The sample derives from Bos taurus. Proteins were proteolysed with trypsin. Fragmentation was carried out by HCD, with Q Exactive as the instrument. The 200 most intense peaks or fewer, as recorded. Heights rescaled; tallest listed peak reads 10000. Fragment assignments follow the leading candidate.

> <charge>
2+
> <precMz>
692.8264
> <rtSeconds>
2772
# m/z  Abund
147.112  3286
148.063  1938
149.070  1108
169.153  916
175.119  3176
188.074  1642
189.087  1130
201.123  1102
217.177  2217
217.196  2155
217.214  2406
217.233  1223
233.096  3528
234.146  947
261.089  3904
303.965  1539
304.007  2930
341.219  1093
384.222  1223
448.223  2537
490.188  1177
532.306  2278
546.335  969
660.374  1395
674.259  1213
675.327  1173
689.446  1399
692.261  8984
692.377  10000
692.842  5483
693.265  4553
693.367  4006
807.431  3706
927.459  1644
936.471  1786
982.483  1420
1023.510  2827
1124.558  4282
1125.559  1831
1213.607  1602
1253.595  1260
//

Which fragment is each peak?
147.112 -> y_1 +K | 234.146 -> y_2 +S | 532.306 -> y_5 +GLQ | 660.374 -> y_6 +Q | 807.431 -> y_7 +F | 936.471 -> y_8 +E | 1023.510 -> y_9 +S | 1124.558 -> y_10 +T | 1253.595 -> y_11 +E | 261.089 -> b_2 +ME | 233.096 -> a_2 | 189.087 -> int(TS) | 1125.559 -> y_10 13C

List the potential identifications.
1) METSEFQGLQSK	secure

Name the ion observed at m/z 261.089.
The ion b_2 accounts for m/z 261.089: the first 2 residues (ME), charge 1+.

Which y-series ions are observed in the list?
y1, y2, y5, y6, y7, y8, y9, y10 and y11.